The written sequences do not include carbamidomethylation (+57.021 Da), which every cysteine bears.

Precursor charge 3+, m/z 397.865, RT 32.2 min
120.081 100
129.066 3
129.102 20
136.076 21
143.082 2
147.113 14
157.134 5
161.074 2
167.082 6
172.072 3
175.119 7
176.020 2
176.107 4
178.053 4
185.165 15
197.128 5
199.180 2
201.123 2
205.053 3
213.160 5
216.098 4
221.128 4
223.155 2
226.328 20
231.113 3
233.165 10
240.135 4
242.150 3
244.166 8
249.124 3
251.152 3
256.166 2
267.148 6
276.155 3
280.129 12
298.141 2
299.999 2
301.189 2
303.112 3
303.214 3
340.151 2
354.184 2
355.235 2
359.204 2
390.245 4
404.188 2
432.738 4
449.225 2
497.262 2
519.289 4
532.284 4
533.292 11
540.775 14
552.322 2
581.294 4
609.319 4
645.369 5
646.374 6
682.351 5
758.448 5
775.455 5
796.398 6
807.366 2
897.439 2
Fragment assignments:
- 147.113: y1 +K
- 303.214: y2 +R
- 390.245: y3 +S
- 519.289: y4 +E
- 682.351: y5 +Y
- 796.398: y6 +N
- 897.439: y7 +T
- 449.225: y7 2+
- 129.102: y1-H2O
- 267.148: a2
- 120.081: imm(F)
- 136.076: imm(Y)
Call: FFTNYESRK, 0.99
Modifications: none; Elemental formula: C55H78N14O16; Calculated monoisotopic mass: 1190.5720 Da; Protein match: Pyridoxine-5'-phosphate oxidase (Pnpo, O88794); Position in protein: 109-117; Taxon: Rattus norvegicus; Residues whose order the peaks leave open: none

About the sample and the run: Sampled organism(s): Rattus norvegicus. Recorded for this sample: strain: Brown Norway; material: visual cortex; treatment: orchiectomy. The peptides result from digestion with trypsin. Tandem mass spectra were obtained on Orbitrap Exploris 480.